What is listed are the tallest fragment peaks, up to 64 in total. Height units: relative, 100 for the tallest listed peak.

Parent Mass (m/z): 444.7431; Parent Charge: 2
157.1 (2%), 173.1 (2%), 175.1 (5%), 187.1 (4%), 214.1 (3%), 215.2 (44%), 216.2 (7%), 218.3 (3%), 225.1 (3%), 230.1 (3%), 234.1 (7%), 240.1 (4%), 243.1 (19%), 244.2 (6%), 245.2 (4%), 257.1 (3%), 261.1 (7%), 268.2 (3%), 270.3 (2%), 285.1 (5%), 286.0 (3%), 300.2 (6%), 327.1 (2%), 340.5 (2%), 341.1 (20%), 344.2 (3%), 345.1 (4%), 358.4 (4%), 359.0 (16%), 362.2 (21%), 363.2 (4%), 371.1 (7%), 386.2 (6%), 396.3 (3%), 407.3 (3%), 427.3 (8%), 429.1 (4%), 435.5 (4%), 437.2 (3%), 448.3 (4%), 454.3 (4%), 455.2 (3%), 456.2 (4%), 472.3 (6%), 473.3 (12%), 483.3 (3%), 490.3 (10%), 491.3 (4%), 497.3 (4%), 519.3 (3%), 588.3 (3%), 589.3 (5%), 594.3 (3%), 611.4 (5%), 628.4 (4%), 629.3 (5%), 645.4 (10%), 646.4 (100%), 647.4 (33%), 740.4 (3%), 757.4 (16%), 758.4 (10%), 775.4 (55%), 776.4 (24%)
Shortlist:
#1 IEGVQTNK [secure]
Molecular formula: C37H65N11O14; Theoretical neutral mass: 887.4712 Da; Error: +0.5 ppm; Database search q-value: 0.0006; Residues whose order the peaks leave open: N7-K8
Annotation: 215.2 (a2), 225.1 (b2-H2O), 243.1 (b2), 261.1 (y2), 300.2 (b3), 344.2 (y3-H2O), 362.2 (y3), 363.2 (y3 M+1), 472.3 (y4-H2O), 473.3 (y4-NH3), 490.3 (y4), 491.3 (y4 M+1), 589.3 (y5), 611.4 (b6-NH3), 629.3 (y6-NH3), 646.4 (y6), 647.4 (y6 M+1), 757.4 (y7-H2O), 775.4 (y7), 776.4 (y7 M+1)

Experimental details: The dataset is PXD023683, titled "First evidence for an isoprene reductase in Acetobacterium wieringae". Sample conditions: organism: enrichment culture (Acetobacterium wieringae and Comamonas sp.); material: cells; medium: H2/bicarbonate minimal medium; treatment: no isoprene; time: 10 days. Enzymatic digestion was performed using trypsin. MS/MS on Orbitrap Fusion Lumos, fragmentation by HCD. MS2 resolution: low (0.5 m/z tolerance).